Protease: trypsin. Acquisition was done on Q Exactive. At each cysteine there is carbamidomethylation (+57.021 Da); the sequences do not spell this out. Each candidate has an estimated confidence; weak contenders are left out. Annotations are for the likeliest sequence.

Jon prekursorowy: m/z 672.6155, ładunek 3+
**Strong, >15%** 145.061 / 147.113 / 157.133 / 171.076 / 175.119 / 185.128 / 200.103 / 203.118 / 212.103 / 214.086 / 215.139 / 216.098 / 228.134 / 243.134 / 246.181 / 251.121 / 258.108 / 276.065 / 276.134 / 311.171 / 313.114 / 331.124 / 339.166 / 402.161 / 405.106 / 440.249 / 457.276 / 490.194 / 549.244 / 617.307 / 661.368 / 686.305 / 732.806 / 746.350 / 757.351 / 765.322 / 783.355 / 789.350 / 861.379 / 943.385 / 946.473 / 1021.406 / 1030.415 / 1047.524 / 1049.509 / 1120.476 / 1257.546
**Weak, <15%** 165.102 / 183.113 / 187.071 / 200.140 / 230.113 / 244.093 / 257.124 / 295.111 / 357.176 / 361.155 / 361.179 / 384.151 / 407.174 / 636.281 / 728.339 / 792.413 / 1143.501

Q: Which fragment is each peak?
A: 147.113 -> y1, 246.181 -> y2, 457.276 -> y4, 617.307 -> y5, 746.350 -> y6, 861.379 -> y7, 1021.406 -> y8, 1120.476 -> y9, 276.134 -> b2, 407.174 -> b3, 636.281 -> b5, 765.322 -> b6, 440.249 -> y4-NH3, 728.339 -> y6-H2O, 311.171 -> PNV internal, 361.155 -> QMT internal, 405.106 -> CDE internal, 490.194 -> MTQE internal

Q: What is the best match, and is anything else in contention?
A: {"FQMTQEMVCDECPNVK": 0.99}

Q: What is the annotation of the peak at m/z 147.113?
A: The identity of the m/z 147.113 peak is y1: the last residue (K), charge 1+.